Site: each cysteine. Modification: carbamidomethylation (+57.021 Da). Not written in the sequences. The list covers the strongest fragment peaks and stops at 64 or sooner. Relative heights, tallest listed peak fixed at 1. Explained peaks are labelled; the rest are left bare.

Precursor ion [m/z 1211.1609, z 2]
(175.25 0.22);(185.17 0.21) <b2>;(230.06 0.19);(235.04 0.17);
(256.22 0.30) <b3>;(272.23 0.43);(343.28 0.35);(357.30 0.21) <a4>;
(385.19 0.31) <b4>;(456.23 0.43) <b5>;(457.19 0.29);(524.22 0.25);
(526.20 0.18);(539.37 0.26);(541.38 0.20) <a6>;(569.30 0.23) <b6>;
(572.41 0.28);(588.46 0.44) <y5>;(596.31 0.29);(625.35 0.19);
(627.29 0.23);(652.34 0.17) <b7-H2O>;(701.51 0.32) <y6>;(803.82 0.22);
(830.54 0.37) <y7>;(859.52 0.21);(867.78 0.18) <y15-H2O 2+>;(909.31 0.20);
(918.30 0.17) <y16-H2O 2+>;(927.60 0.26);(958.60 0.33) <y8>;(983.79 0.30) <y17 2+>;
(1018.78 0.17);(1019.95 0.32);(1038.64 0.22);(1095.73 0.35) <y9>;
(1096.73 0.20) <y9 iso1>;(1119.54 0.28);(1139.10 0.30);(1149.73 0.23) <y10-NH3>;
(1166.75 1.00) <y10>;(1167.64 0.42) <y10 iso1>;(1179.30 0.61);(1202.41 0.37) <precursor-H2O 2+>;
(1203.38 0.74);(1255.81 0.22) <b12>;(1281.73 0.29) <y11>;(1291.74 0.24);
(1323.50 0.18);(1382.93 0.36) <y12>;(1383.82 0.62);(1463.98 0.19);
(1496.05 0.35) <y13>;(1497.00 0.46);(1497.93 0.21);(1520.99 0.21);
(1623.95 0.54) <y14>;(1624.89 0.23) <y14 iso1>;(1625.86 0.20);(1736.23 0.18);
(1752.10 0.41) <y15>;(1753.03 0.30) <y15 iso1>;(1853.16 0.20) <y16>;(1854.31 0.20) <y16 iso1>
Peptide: LAAEALTQQLTDAHQEIATLRK
How sure: very high
Modifications: none | Formula: C104H177N31O35 | Precursor error: +2.0 ppm | Protein: Uncharacterized protein (TGME49_227000, S8F125) | Protein's organism: Toxoplasma gondii | Neutral mass: 2420.307 Da

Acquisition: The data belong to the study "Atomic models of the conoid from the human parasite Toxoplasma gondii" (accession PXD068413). Species of origin: Toxoplasma gondii. Proteins were digested with trypsin. Tandem mass spectra were obtained on Orbitrap Eclipse. Fragments were measured at unit resolution, so match them within 0.5 m/z.